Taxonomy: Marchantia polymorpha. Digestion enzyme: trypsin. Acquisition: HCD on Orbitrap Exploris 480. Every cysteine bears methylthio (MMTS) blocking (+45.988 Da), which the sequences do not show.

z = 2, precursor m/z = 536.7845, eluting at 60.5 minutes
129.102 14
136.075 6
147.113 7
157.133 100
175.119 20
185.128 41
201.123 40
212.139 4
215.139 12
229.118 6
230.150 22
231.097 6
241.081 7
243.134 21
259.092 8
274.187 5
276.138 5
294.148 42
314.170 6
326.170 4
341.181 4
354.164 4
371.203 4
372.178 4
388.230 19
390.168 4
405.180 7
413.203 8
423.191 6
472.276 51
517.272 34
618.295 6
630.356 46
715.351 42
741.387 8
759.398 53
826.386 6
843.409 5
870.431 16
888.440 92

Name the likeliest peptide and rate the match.
ALEELENVR
Certainty: firm, 99%

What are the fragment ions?
a2+ (157.133), y7+ (888.440), y6+ (759.398), y5+ (630.356), b2+ (185.128), y4+ (517.272), internal-LE (243.134), y1+ (175.119), y3+ (388.230), y7-H2O+ (870.431), internal-LE-CO (215.139), internal-EE (259.092), y6-H2O+ (741.387), internal-EE-H2O (241.081), internal-EE-CO (231.097), b3+ (314.170), y2+ (274.187), internal-LEE (372.178), internal-LEE-H2O (354.164), y3-NH3+ (371.203)

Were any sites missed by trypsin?
There are none.